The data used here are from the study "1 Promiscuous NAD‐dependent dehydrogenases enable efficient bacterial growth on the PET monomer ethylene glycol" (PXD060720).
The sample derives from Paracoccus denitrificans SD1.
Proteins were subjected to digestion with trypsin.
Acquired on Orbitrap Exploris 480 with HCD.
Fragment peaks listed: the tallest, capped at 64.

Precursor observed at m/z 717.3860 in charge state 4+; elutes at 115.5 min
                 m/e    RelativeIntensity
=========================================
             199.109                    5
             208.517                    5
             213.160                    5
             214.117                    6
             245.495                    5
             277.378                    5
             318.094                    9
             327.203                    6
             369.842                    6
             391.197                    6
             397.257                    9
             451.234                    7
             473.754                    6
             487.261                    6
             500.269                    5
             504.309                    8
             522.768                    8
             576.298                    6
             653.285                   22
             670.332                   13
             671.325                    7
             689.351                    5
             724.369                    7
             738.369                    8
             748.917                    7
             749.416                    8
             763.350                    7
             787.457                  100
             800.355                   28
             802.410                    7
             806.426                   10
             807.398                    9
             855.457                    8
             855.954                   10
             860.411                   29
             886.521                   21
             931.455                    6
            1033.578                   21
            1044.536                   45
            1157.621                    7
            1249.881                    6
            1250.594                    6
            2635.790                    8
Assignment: N[+0.9840]SDFGKPIIAIVNSFTQFVPGHVHLK
Reliability: 85%
Modified residues: deamidation on N1; Matched intensity: 59%; Backbone bonds with an ion: 10 of 25; Protein: Dihydroxy-acid dehydratase (ilvD, A1B673); Location: 29-54; Neutral mass: 2865.515 Da; Order not shown by the fragments: N1-D3, F4-I8, V12-N13, S14-Q17, P20-V23, H24-K26
Fragment matches:
213.160  int(IV)
214.117  int(VN)
318.094  b3
327.203  int(IVN)
397.257  y3
487.261  b9^2
522.768  b10^2
748.917  y13^2
749.416  y13^2 M+1
787.457  y7
855.457  y15^2
855.954  y15^2 M+1
860.411  b8
886.521  y8
1033.578  y9
1044.536  b10
1157.621  b11